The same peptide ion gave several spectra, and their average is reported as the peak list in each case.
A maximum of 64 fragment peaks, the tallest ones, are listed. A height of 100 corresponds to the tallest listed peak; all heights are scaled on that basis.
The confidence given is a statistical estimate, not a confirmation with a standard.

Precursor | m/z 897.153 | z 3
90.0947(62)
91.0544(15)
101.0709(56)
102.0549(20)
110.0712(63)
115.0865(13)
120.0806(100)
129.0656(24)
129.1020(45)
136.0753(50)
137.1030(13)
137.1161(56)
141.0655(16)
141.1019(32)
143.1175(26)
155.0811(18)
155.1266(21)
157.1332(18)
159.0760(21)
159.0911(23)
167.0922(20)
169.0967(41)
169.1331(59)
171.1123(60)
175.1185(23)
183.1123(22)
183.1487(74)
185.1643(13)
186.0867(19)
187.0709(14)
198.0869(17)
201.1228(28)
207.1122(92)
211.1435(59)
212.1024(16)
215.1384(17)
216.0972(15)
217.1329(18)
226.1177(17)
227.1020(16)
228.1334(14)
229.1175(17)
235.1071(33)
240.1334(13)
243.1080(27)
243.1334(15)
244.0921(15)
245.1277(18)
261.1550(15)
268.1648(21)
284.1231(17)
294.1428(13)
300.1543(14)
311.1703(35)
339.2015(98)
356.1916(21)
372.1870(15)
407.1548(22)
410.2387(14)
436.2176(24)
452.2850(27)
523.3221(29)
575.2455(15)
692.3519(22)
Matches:
#1 LGANPVPLQLAIGAEEHF[Deamidated]TGVVDLVK[Deamidated] | 60%
Ion assignments: {"120.08": "Imm-F", "110.07": "Imm-H", "171.11": "b_2", "101.07": "Imm-Q", "143.12": "a_2", "436.22": "b_5-17", "356.19": "b_4", "102.05": "Imm-E"}

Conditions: Source organism: Escherichia coli. The experiment used HCD for fragmentation.